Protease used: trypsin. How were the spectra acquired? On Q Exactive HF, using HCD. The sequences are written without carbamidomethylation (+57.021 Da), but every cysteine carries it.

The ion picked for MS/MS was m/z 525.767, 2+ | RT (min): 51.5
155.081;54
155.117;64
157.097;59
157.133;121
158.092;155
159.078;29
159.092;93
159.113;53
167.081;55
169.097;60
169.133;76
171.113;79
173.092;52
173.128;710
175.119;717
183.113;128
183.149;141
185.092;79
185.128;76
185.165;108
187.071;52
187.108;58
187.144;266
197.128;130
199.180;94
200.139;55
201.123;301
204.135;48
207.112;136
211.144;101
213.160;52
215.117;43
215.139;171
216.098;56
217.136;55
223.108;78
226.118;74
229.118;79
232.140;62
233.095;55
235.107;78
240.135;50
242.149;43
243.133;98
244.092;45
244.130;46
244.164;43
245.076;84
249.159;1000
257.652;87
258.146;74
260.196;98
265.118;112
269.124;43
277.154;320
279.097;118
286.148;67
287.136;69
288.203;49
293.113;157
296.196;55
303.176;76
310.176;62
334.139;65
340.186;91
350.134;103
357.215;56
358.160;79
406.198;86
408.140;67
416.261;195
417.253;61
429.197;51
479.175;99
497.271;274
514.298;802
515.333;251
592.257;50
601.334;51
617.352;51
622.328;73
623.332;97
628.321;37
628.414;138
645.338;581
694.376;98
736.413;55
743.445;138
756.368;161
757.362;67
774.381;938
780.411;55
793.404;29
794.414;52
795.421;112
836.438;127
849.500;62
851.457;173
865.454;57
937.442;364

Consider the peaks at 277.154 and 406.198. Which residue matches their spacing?
The residue matching the gap of 129.044 is glutamate (E), residue mass 129.043.

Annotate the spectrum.
175.119 y1 +R, 514.298 y4 +PLE, 257.652 y4++, 645.338 y5 +M, 774.381 y6 +E, 937.442 y7 +Y, 277.154 b2 +LY, 406.198 b3 +E, 158.092 y1-NH3, 286.148 y2-H2O, 287.136 y2-NH3, 497.271 y4-NH3, 756.368 y6-H2O, 249.159 a2, 183.149 int. PL-CO, 211.144 int. PL, 215.139 int. LE-CO, 243.133 int. LE, 265.118 int. YE-CO, 293.113 int. YE, 340.186 int. PLE

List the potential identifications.
1. LYEMPLER | 99%